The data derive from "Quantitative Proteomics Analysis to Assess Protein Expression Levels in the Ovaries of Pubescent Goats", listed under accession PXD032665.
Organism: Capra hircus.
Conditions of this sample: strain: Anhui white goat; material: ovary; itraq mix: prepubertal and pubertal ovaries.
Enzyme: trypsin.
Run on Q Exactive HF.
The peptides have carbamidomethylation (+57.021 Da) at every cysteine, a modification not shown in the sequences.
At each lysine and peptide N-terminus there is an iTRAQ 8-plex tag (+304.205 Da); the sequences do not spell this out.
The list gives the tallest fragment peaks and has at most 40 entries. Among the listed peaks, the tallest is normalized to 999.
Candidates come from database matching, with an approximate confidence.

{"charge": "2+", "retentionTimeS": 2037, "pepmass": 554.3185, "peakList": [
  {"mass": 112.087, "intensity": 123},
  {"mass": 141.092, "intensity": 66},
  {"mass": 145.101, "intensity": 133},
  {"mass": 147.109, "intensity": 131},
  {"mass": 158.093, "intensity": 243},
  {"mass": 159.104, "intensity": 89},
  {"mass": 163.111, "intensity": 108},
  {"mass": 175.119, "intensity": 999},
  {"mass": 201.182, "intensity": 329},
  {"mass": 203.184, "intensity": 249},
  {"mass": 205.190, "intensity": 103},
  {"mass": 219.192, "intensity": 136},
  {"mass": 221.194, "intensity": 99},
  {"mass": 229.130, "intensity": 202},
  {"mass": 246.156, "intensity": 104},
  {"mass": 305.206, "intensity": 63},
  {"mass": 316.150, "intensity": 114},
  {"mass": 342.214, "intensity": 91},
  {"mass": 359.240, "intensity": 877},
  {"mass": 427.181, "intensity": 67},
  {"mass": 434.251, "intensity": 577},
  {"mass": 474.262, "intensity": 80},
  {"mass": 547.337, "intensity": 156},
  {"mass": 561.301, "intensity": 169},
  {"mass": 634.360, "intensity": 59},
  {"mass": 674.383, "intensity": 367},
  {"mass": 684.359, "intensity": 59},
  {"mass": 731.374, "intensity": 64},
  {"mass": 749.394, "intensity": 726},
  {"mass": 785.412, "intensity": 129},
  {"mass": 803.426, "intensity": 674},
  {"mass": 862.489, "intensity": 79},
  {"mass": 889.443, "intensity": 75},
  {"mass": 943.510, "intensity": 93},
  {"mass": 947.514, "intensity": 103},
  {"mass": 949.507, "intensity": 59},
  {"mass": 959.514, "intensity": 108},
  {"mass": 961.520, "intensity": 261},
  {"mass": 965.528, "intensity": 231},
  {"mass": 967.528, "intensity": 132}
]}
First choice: ELSDLAR
Conf.: high, 99%
Modified residues: only the fixed ones
Monoisotopic mass: 1106.6238 Da
Error: -1.3 ppm
Share of listed intensity explained: 59%
Backbone bonds with an ion: 6 of 6
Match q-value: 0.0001
Residues whose order the peaks leave open: none
Fragment assignments: 112.087 = imm. R-NH3, 158.093 = y1-NH3, 175.119 = y1, 229.130 = y2-NH3, 246.156 = y2, 316.150 = LSD internal, 342.214 = y3-NH3, 359.240 = y3, 434.251 = b1, 474.262 = y4, 547.337 = b2, 561.301 = y5, 634.360 = b3, 674.383 = y6, 731.374 = b4-H2O, 749.394 = b4, 862.489 = b5